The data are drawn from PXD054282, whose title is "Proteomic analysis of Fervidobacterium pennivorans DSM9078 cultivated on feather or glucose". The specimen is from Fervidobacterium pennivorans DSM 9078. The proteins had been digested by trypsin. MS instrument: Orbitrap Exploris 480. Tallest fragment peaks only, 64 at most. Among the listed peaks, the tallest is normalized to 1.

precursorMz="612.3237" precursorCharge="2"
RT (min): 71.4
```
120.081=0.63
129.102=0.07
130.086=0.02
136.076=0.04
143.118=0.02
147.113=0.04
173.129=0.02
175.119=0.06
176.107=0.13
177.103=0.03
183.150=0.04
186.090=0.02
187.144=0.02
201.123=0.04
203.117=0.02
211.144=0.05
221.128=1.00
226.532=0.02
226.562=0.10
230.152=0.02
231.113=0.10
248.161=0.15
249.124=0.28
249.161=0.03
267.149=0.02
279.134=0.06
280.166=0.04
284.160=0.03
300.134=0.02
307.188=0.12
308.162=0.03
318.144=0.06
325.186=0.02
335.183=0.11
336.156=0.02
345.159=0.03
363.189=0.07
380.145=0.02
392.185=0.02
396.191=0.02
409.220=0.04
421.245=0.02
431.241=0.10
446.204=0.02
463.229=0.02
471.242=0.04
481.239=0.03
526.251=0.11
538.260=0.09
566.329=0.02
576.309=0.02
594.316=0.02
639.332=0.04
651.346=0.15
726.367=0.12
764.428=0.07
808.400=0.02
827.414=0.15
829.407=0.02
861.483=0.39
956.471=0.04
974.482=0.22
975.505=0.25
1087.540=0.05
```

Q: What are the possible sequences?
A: FTNPLIEAYR
Probability correct: 99%
Competing matches: nothing close

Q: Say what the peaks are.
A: imm(F) 120.081, imm(Y) 136.076, y1 175.119, int. PL-28 183.150, int. PL 211.144, a2 221.128, b2-18 231.113, b2 249.124, int. NPL 325.186, b3-18 345.159, y3 409.220, y7^2+ 431.241, y4 538.260, y5 651.346, y6 764.428, y7 861.483

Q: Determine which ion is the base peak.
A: The peak at m/z 221.128 comes from a2, that is, the first 2 residues (FT), charge 1+, minus CO.

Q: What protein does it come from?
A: ABC-type dipeptide transport system, periplasmic component (Ferpe_1462, H9UDD8), residues 567 to 576.